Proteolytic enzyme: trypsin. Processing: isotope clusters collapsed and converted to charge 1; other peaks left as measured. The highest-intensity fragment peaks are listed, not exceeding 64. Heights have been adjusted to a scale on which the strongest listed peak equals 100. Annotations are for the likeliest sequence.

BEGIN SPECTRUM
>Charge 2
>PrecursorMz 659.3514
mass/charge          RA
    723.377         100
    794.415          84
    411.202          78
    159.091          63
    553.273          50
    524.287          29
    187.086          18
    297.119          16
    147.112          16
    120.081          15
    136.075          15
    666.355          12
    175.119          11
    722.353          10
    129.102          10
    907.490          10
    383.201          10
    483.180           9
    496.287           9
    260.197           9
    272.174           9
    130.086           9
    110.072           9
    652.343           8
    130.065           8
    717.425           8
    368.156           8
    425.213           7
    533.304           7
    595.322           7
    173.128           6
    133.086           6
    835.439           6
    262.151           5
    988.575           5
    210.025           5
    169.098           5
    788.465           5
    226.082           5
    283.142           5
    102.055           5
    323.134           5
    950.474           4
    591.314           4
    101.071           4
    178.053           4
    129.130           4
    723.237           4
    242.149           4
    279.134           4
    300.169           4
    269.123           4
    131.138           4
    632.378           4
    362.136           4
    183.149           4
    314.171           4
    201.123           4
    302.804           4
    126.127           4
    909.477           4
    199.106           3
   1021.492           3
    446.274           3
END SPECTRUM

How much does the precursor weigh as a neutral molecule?
Result 1316.688 Da; calc: (m/z − 1.00728) × 2.

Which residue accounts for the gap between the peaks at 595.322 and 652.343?
Between the peaks lies a gap of 57.021, matching glycine (G), for which the residue mass is 57.021.

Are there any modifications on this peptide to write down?
Yes, specifically cyclisation to pyroglutamate on the N-terminus.

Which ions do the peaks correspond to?
175.119: y1+
262.151: y2+
425.213: y3+
553.273: y5+
666.355: y6+
723.377: y7+
794.415: y8+
907.490: y9+
411.202: b3+
524.287: b4+
595.322: b5+
652.343: b6+
496.287: a4+
242.149: int(LAG)
272.174: int(IW-CO)
300.169: int(IW)
101.071: imm(Q)
136.075: imm(Y)
159.091: imm(W)

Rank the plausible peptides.
[-17.0265]-QIWLAGLGAYSR (99%)

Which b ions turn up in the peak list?
b3, b4, b5 and b6.

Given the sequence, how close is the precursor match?
Calculation gives m/z 659.3511, hence an error of +0.4 ppm.

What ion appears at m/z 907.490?
The signal at m/z 907.490 corresponds to y9+, namely the last 9 residues (LAGLGAYSR), charge 1+.

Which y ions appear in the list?
y1, y2, y3, y5, y6, y7, y8 and y9.